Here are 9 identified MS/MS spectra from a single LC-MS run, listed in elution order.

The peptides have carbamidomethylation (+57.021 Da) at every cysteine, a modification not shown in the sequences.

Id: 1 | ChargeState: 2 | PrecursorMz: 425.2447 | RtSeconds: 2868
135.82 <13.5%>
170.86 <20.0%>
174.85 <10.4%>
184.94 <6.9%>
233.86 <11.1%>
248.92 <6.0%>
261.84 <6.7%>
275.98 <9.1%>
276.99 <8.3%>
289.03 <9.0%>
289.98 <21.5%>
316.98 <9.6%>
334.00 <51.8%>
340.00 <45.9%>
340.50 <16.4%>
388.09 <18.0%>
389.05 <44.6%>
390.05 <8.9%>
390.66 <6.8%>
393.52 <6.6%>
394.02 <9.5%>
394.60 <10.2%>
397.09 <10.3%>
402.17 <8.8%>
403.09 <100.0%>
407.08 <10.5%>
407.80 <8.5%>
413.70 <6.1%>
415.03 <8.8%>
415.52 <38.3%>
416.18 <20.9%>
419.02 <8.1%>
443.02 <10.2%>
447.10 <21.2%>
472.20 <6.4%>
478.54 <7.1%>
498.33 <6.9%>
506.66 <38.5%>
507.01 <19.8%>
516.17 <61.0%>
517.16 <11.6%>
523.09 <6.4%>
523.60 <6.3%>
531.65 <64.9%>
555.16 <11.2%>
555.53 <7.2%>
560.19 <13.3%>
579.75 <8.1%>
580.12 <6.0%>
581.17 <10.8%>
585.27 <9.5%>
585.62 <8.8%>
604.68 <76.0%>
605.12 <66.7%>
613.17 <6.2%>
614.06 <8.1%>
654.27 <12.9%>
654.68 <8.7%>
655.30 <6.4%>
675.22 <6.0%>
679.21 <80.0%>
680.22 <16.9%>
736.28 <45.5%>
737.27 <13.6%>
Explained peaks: Imm-Y 135.82, b2 170.86, y1 174.85, y2 289.98, b3 334.00, y5(2+) 340.00, y3 403.09, p-H2O(2+) 416.18, b4 447.10, y4 516.17, y4 iso1 517.16, b5 560.19, b6 675.22, y5 679.21, y5 iso1 680.22, y6 736.28, y6 iso1 737.27
Peptide candidates:
1. LGYLLDR (confidence 99%)
Formula: C39H64N10O11; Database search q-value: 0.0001

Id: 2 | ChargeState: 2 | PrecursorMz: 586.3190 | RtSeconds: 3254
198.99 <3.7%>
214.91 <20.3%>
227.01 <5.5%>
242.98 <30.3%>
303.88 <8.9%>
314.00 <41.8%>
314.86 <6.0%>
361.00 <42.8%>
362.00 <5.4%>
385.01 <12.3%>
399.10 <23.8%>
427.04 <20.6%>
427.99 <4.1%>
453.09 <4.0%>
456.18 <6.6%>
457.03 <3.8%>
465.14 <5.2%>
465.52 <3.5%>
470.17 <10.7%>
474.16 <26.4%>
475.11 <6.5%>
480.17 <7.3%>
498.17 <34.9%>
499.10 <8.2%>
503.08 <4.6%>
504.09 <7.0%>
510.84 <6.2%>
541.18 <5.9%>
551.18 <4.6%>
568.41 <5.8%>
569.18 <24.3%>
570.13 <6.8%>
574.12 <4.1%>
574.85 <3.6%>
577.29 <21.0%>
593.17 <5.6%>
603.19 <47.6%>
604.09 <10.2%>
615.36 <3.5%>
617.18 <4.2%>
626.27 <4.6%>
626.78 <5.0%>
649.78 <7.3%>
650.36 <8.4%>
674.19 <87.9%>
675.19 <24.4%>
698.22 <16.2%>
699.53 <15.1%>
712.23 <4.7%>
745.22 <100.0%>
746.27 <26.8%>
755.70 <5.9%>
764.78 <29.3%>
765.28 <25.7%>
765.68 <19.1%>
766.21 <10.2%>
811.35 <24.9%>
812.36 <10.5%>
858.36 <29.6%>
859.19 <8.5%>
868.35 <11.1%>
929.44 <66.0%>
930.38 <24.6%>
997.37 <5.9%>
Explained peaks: a2 214.91, b2 242.98, y2 303.88, b3 314.00, y3 361.00, y3 iso1 362.00, a4 399.10, b4 427.04, b4 iso1 427.99, y9(2+) 465.14, a5 470.17, y4 474.16, y4 iso1 475.11, b5-H2O 480.17, b5 498.17, b5 iso1 499.10, a6 541.18, b6-H2O 551.18, b6 569.18, b6 iso1 570.13, p-H2O(2+) 577.29, y5 603.19, y5 iso1 604.09, y6 674.19, y6 iso1 675.19, b7 698.22, y7 745.22, y7 iso1 746.27, b8 811.35, b8 iso1 812.36, y8 858.36, y8 iso1 859.19, b9 868.35, y9 929.44, y9 iso1 930.38, b10 997.37
Peptide candidates:
1. LEALAAELGER (confidence 99%)
Formula: C50H86N14O18; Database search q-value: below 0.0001

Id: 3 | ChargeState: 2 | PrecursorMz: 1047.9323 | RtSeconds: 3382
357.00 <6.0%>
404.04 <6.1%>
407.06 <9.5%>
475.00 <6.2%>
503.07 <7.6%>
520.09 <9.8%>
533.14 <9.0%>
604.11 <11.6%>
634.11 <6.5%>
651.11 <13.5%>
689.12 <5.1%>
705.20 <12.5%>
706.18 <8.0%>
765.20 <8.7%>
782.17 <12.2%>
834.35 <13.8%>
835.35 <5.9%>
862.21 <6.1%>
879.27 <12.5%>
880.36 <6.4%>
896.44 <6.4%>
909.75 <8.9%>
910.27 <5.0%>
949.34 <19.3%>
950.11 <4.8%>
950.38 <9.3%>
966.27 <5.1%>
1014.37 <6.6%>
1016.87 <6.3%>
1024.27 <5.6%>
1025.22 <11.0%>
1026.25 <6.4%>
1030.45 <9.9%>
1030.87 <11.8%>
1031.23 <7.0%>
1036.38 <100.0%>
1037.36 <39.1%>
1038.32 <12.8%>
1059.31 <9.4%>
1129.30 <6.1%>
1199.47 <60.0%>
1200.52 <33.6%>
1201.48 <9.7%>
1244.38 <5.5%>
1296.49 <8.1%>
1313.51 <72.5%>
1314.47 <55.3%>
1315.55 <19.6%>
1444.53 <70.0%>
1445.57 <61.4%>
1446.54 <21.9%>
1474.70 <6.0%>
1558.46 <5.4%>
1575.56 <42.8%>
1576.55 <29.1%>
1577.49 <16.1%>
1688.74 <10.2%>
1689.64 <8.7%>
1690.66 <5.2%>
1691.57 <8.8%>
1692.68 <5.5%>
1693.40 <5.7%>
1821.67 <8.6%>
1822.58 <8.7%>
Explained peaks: y4 404.04, b3 407.06, y9(2+) 475.00, b4-NH3 503.07, b4 520.09, y5 533.14, y6 604.11, b5-NH3 634.11, b5 651.11, y7 705.20, b6-NH3 765.20, b6 782.17, y8 834.35, y8 iso1 835.35, b7-NH3 879.27, b7-NH3 iso1 880.36, b7 896.44, y9 949.34, y17(2+) 966.27, y10 1036.38, y10 iso1 1037.36, b8 1059.31, b9-NH3 1129.30, y11 1199.47, y11 iso1 1200.52, b10-NH3 1244.38, y12-NH3 1296.49, y12 1313.51, y12 iso1 1314.47, y13 1444.53, y13 iso1 1445.57, y14-NH3 1558.46, y14 1575.56, y14 iso1 1576.55, y15 1688.74, y15 iso1 1689.64, b14 1691.57, b14 iso1 1692.68
Peptide candidates:
1. YNELMMNYSDETAEEGAK (confidence 99%)
Formula: C87H131N21O35S2; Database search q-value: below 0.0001

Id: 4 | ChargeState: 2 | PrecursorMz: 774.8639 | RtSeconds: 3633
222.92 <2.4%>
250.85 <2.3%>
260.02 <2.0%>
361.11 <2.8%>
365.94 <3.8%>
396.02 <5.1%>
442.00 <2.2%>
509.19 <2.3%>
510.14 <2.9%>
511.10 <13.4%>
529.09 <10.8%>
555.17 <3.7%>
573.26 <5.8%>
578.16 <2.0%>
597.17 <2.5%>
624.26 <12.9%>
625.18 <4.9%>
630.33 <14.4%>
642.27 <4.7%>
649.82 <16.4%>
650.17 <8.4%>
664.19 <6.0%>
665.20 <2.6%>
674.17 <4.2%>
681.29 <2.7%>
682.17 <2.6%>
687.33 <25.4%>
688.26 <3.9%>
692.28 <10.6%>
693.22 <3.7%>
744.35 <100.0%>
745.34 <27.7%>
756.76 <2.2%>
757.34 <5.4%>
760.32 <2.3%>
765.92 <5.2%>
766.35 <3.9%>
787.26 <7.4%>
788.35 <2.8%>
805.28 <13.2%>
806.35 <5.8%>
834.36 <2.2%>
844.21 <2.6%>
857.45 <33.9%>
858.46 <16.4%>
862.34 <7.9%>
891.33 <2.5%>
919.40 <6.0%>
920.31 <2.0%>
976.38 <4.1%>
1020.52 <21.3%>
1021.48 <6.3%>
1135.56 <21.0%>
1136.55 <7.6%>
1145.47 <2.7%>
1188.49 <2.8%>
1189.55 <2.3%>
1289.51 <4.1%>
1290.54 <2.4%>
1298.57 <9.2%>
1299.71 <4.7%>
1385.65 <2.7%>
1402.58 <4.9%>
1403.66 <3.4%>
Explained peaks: y3 361.11, b4-H2O or y10(2+) 511.10, b4 529.09, y5 573.26, y6 630.33, y12(2+) 649.82, a5 664.19, b5-H2O 674.17, y7 687.33, y7 iso1 688.26, b5 692.28, b5 iso1 693.22, y8 744.35, y8 iso1 745.34, p-H2O(2+) 765.92, b6-H2O 787.26, b6-H2O iso1 788.35, b6 805.28, b6 iso1 806.35, a7 834.36, y9 857.45, y9 iso1 858.46, b7 862.34, a8 891.33, b8 919.40, b8 iso1 920.31, b9 976.38, y10 1020.52, y10 iso1 1021.48, y11 1135.56, y11 iso1 1136.55, b11 1188.49, b11 iso1 1189.55, b12 1289.51, b12 iso1 1290.54, y12 1298.57, y12 iso1 1299.71, y13 1385.65, b13 1402.58, b13 iso1 1403.66
Peptide candidates:
1. YSYDYLGGGPDTLK (confidence 99%)
Formula: C71H101N15O24; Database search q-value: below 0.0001

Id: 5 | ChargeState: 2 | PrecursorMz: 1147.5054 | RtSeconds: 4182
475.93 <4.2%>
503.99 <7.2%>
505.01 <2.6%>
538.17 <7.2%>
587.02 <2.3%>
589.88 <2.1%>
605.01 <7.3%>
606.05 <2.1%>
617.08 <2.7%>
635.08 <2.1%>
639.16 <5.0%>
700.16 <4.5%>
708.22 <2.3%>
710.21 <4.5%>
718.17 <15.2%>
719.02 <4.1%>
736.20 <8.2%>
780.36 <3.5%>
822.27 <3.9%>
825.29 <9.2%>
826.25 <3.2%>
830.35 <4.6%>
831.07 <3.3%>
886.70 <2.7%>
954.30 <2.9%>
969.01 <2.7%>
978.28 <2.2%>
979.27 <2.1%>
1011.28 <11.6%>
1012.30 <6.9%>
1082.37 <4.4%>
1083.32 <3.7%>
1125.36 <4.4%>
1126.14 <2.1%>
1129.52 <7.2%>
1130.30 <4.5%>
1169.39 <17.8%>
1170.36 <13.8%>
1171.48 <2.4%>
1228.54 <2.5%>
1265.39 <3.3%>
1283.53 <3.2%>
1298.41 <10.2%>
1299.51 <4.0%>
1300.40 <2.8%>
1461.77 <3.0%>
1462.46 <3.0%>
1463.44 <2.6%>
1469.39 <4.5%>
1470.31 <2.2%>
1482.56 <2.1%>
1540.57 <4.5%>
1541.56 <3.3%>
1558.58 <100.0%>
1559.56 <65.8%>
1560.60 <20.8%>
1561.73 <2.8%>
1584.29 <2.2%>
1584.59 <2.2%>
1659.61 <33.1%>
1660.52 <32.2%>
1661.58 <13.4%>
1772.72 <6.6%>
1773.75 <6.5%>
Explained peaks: b5-H2O 503.99, y4 538.17, b6-H2O 617.08, b6 635.08, y5 639.16, a7 708.22, y6 710.21, b7-H2O 718.17, b7-H2O iso1 719.02, b7 736.20, y7 825.29, y7 iso1 826.25, y15(2+) 830.35, y8 954.30, b9-H2O 978.28, y9 1011.28, y9 iso1 1012.30, y10 1082.37, y10 iso1 1083.32, b10 1125.36, y11 1169.39, y11 iso1 1170.36, b12-H2O 1265.39, b12 1283.53, y12 1298.41, y12 iso1 1299.51, b14 1469.39, b14 iso1 1470.31, y14-H2O 1540.57, y14 1558.58, y14 iso1 1559.56, b15 1584.59, y15 1659.61, y15 iso1 1660.52, y16 1772.72, y16 iso1 1773.75
Peptide candidates:
1. EDGGYITPYESAGEDATYISR (confidence 99%)
Formula: C99H144N24O39; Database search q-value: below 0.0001

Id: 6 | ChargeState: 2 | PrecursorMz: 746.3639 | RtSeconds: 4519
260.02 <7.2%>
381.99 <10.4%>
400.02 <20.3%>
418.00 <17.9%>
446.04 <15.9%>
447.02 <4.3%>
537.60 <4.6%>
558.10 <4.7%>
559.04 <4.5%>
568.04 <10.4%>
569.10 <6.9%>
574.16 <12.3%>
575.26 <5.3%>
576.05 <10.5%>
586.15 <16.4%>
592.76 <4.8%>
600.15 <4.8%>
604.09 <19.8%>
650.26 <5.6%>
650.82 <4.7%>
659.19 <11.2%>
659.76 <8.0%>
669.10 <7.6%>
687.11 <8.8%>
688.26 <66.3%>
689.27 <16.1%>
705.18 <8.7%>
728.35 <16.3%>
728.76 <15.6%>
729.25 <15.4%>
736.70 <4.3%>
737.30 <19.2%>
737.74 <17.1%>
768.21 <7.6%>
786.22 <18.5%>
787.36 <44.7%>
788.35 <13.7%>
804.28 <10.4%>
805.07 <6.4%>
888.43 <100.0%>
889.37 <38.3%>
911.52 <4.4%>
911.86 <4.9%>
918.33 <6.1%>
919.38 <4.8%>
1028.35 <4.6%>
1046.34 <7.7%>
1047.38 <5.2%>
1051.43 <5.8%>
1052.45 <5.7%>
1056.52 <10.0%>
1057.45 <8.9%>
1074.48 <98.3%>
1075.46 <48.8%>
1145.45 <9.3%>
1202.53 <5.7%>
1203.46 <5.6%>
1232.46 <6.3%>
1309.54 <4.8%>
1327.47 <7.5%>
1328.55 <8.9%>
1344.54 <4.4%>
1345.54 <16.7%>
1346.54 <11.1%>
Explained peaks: y2 260.02, b5-H2O 400.02, b5 418.00, y3 446.04, y3 iso1 447.02, y8(2+) 537.60, y4 574.16, y4 iso1 575.26, b6-H2O 586.15, y10-H2O(2+) 592.76, b6 604.09, y11-H2O(2+) 650.26, y11(2+) 659.19, b7-H2O 687.11, y5 688.26, y5 iso1 689.27, b7 705.18, p-H2O(2+) 737.30, b8-H2O 786.22, y6 787.36, y6 iso1 788.35, b8 804.28, y7 888.43, y7 iso1 889.37, b9 918.33, b10-H2O 1028.35, b10 1046.34, b10 iso1 1047.38, y8-H2O 1056.52, y8 1074.48, y8 iso1 1075.46, y9 1145.45, y10 1202.53, b11 1232.46, b12-H2O 1327.47, b12-NH3 1328.55, b12 1345.54, b12 iso1 1346.54
Peptide candidates:
1. SSDGAWTVNQWLK (confidence 99%)
Formula: C67H98N18O21; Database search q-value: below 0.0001

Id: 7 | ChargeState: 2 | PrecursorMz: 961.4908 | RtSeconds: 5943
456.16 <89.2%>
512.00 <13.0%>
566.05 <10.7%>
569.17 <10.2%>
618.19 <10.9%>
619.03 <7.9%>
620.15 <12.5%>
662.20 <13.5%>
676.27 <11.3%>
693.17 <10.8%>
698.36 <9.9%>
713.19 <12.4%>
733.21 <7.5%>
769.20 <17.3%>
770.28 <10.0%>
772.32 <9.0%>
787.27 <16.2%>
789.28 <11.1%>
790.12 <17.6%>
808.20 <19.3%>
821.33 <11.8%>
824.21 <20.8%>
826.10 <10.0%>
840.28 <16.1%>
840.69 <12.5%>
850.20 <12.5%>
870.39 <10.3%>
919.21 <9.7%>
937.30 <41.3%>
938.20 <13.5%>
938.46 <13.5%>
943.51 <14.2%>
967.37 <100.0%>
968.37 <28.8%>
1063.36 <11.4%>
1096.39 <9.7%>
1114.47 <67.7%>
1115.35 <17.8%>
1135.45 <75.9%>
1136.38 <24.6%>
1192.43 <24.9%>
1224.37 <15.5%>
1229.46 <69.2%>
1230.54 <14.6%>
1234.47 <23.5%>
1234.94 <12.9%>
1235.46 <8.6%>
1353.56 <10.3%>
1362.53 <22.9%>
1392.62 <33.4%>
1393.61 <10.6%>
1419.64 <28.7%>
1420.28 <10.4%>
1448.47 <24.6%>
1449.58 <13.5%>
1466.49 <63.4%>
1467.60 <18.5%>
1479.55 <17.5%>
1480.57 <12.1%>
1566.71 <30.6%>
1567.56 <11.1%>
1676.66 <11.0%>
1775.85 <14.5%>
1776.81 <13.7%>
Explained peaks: y4 456.16, y5 569.17, b6 693.17, y6 698.36, b7-H2O 790.12, b7 808.20, y15(2+) 840.28, y8 870.39, b8-H2O 937.30, b8-H2O iso1 938.20, y9 967.37, y9 iso1 968.37, y10 1114.47, y10 iso1 1115.35, b11 1224.37, y11 1229.46, y11 iso1 1230.54, b12 1353.56, y12 1392.62, y12 iso1 1393.61, b13-H2O 1448.47, b13-H2O iso1 1449.58, b13 1466.49, b13 iso1 1467.60, y13 1479.55, y13 iso1 1480.57, y14 1566.71, y14 iso1 1567.56, b15 1676.66, b16 or y16-NH3 1775.85
Peptide candidates:
1. ELLSSYDFPGDEIPIVK (confidence 99%)
Formula: C89H136N18O29; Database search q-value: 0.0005

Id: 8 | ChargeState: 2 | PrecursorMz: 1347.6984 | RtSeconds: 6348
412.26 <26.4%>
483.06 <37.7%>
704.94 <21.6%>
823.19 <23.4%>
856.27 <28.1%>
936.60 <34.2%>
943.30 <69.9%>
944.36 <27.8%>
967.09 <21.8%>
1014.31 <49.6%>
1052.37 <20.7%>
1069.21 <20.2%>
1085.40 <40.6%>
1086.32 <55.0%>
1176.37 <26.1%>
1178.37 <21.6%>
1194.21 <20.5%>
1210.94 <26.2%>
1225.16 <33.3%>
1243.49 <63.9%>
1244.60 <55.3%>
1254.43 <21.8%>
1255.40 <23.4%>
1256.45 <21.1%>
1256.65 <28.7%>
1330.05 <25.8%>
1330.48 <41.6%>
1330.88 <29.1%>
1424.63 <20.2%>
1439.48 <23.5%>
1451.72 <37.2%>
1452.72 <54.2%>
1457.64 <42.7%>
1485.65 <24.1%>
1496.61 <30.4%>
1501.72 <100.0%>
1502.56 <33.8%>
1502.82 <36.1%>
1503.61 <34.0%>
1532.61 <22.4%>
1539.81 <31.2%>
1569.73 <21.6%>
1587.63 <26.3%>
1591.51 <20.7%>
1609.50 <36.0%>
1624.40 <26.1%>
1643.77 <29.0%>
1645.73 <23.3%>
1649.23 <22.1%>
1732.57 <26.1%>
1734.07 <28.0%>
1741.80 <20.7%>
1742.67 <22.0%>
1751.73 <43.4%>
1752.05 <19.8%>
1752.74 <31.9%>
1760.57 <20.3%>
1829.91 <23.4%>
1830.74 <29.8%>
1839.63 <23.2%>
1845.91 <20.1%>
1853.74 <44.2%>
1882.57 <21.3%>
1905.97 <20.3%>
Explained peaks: y4 412.26, y5 483.06, y10 856.27, b10 936.60, y11 943.30, y11 iso1 944.36, y12 1014.31, y13 1085.40, y15 1243.49, y15 iso1 1244.60, y17-H2O 1439.48, b15 1451.72, y17 1457.64, b17 1609.50, y19 1643.77, b19 1751.73, y21 1829.91, y21 iso1 1830.74
Peptide candidates:
1. VNALIAVLAADGEDVSAAASSAGSAAPAPK (confidence 90%)
Formula: C115H192N32O42; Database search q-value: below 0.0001

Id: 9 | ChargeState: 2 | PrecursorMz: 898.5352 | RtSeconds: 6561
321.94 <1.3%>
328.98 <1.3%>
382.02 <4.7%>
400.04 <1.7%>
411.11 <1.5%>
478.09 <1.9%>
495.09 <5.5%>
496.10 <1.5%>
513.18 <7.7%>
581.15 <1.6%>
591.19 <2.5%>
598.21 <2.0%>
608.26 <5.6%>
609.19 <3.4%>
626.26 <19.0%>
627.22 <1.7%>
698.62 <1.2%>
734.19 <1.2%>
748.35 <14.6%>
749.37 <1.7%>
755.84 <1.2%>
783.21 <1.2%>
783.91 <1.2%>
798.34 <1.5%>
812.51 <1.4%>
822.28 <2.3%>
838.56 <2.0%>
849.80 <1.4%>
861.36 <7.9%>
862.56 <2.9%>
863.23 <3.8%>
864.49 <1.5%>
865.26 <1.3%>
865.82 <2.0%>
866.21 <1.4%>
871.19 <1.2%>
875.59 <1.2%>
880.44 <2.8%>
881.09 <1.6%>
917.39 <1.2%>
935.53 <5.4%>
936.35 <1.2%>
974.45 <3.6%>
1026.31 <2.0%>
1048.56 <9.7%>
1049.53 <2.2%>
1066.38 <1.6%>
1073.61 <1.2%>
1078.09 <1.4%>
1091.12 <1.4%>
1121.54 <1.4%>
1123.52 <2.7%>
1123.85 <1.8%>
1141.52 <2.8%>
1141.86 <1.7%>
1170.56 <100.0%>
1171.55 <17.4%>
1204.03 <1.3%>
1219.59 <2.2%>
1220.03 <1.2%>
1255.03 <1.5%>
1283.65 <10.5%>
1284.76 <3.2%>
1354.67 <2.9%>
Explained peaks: b5-H2O 495.09, b5 513.18, b6-H2O 608.26, b6 626.26, b6 iso1 627.22, y6 748.35, y6 iso1 749.37, b8 822.28, y7 861.36, b9 935.53, b9 iso1 936.35, y8 974.45, b10 1048.56, b10 iso1 1049.53, y10 1170.56, y10 iso1 1171.55, y11 1283.65, y11 iso1 1284.76, y12 1354.67
Peptide candidates:
1. ISQLALPVIIPVTEFR (confidence 99%)
Formula: C85H142N20O22; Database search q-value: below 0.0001

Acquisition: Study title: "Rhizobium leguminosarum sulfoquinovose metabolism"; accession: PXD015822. Biological source: Rhizobium cf. leguminosarum. For digestion, trypsin was used. The peptide ions were fragmented by CID; the mass spectrometer was LTQ Orbitrap Elite. MS2 resolution: low (0.5 m/z tolerance).